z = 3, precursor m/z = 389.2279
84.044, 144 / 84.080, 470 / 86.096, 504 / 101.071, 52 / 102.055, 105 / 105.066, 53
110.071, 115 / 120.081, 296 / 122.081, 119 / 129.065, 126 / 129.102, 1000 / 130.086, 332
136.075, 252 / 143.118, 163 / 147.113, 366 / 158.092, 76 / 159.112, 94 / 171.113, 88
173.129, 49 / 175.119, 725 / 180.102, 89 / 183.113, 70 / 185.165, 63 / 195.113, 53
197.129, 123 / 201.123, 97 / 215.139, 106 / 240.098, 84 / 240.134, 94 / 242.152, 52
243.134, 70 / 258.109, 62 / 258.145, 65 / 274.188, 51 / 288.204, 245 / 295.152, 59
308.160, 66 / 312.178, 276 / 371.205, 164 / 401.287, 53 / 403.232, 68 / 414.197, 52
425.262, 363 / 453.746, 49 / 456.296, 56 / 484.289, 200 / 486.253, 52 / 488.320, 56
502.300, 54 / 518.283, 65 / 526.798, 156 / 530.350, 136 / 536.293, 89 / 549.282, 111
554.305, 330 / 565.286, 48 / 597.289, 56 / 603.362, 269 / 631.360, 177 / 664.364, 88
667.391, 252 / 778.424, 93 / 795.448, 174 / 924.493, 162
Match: IKEQLELHR
Est. probability: 99%
Modifications: none
Chemical formula: C51H88N16O15
Monoisotopic mass: 1164.6615 Da
Precursor error: +0.3 ppm
Source protein: Nuclease associated modular domain-containing protein (KIW84_072495, A0A9D4ZV72)
Observed mass: 1164.662 Da
Residues whose order the peaks leave open: none
Peak assignments: 175.119 is y1 +R, 312.178 is y2 +H, 425.262 is y3 +L, 554.305 is y4 +E, 667.391 is y5 +L, 795.448 is y6 +Q, 924.493 is y7 +E, 526.798 is y8++ +K, 158.092 is y1-NH3, 295.152 is y2-NH3, 536.293 is y4-H2O, 778.424 is y6-NH3, 453.746 is y7-H2O++, 518.283 is y8-NH3++, 84.044 is immonium E-H2O, 84.080 is immonium K-NH3, 86.096 is immonium L/I, 101.071 is immonium Q, 102.055 is immonium E, 110.071 is immonium H

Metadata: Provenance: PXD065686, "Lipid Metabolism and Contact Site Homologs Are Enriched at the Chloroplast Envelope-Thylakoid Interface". The origin of the sample is Lathyrus oleraceus. Sample conditions: material: chloroplast membrane fraction; extract: sucrose gradient membrane fraction, in-gel tryptic digest. The proteins underwent trypsin digestion. Acquisition instrument: Orbitrap Eclipse.